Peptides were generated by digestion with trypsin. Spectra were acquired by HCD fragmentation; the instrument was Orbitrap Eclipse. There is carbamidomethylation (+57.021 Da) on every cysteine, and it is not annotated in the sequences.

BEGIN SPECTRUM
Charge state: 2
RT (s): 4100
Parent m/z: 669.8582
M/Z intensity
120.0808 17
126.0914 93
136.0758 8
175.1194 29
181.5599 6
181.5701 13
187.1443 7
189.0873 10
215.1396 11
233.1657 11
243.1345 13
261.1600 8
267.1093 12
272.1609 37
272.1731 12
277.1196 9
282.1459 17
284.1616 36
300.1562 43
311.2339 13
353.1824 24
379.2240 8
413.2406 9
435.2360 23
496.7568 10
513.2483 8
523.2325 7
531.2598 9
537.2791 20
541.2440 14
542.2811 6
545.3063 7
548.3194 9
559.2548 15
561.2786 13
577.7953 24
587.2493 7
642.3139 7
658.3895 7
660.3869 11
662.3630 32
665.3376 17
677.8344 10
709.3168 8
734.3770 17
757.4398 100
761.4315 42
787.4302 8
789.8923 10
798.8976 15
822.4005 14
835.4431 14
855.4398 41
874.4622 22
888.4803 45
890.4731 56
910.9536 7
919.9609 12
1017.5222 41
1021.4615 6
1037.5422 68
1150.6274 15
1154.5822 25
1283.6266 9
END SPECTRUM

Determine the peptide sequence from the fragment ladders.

Charge 2+ and m/z 669.8582 put the neutral mass of the precursor at 1337.702 Da.

y ladder, read from the C-terminal end, beginning with water plus a proton (19.018):
y1 175.1194: +156.1016 = R
y2 272.1731: +97.0537 = P
y3 435.2360: +163.0629 = Y
y4 548.3194: +113.0834 = L/I
y5 662.3630: +114.0436 = N
y6 761.4315: +99.0685 = V
y7 890.4731: +129.0416 = E
y8 1037.5422: +147.0691 = F
y9 1150.6274: +113.0852 = L/I
Remainder from the last y ion to MH+: 188.08 = a gap that could be G + M, or S + T

These steps get as far as [gap 188.08]LFEVNLYPR, leaving the gaps open. Mass does not tell L from I, so L stands for either.

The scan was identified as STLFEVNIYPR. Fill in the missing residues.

ST accounts for the 188.08 gap (calc. 188.080).
Peptide mass: 1337.698 Da (calculated).

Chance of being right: 0.99
Interpreted peaks: y1 = 175.1194 | y2 = 272.1731 | y3 = 435.2360 | y4 = 548.3194 | y5 = 662.3630 | y6 = 761.4315 | y7 = 890.4731 | y8 = 1037.5422 | y9 = 1150.6274 | b2 = 189.0873 | b3-18 = 284.1616 | Imm-F = 120.0808 | Imm-Y = 136.0758